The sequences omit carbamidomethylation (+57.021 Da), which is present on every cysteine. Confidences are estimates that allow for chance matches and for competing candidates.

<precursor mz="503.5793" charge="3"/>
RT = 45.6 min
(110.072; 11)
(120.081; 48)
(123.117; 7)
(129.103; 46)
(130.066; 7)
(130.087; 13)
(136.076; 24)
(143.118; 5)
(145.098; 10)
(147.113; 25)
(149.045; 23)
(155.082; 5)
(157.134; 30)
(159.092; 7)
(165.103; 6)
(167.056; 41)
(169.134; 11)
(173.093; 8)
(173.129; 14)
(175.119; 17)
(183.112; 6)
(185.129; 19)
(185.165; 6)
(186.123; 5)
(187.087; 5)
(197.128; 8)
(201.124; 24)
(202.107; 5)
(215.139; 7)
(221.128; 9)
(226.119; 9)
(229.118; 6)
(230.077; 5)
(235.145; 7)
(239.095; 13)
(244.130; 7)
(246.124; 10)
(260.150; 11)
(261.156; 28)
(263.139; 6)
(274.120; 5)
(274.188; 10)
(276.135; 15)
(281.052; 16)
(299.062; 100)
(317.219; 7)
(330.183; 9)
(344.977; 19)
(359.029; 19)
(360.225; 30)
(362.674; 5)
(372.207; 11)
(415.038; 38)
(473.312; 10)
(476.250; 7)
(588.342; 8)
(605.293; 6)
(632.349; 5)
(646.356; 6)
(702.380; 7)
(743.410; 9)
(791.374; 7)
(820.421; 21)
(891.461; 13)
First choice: VTFQESDNDIVNK (very high, 99%)
Mods: none
Precursor mass error: +0.4 ppm
Backbone bonds with an ion: 9 of 12
Protein match: Photosystem I reaction center subunit XI (psaL, D1J7C4)
Residues: 99-111
Protein's organism: Ectocarpus siliculosus
Precursor neutral mass: 1507.716 Da
Peaks accounted for:
m/z 147.113: y1
m/z 261.156: y2
m/z 360.225: y3
m/z 473.312: y4
m/z 588.342: y5
m/z 702.380: y6
m/z 201.124: b2
m/z 476.250: b4
m/z 605.293: b5
m/z 129.103: y1-H2O
m/z 130.087: y1-NH3
m/z 244.130: y2-NH3
m/z 183.112: b2-H2O
m/z 330.183: b3-H2O
m/z 173.129: a2
m/z 120.081: immonium F

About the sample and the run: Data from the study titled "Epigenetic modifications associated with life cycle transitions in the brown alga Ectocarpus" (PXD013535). Sample species: Ectocarpus siliculosus. Sample details: strain: Ec32; material: histones from isolated nuclei; extract: acid-extracted histones, SDS-PAGE gel band, protease digest. Protein cleavage by trypsin. Acquisition details: instrument Q Exactive HF-X, fragmentation HCD.